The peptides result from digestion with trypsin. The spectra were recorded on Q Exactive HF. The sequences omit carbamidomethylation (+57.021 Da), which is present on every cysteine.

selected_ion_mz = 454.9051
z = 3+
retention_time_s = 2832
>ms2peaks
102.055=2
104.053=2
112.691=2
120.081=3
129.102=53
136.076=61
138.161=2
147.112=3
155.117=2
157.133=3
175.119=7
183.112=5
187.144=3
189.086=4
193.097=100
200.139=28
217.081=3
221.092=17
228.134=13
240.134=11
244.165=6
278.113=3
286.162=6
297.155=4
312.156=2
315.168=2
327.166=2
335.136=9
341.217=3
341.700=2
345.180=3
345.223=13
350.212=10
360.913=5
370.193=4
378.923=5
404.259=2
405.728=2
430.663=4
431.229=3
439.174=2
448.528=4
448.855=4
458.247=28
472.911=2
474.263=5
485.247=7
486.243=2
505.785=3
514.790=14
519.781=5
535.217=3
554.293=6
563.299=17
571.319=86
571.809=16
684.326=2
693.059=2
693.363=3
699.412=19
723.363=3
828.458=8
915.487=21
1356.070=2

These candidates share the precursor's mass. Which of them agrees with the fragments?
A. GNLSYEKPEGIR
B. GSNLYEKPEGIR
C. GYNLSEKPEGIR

The answer is GYNLSEKPEGIR, option C. For the b and y ions, the match counts are 8 for A, 8 for B and 14 for C.

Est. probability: 0.99
Fragment assignments:
E immonium 102.055
Y immonium 136.076
y1 175.119
internal SE-CO 189.086
a2 193.097
internal NL-CO 200.139
internal SE 217.081
b2 221.092
internal NL 228.134
internal YN 278.113
y5^2 286.162
internal NLS-H2O 297.155
internal NLS 315.168
b3 335.136
y6-NH3^2 341.700
y3 345.223
y6^2 350.212
y7-H2O^2 405.728
y8^2 458.247
y4 474.263
y9-H2O^2 505.785
y9^2 514.790
y5-NH3 554.293
y10-NH3^2 563.299
y5 571.319
y10^2 571.809
y6 699.412
y7 828.458
y8 915.487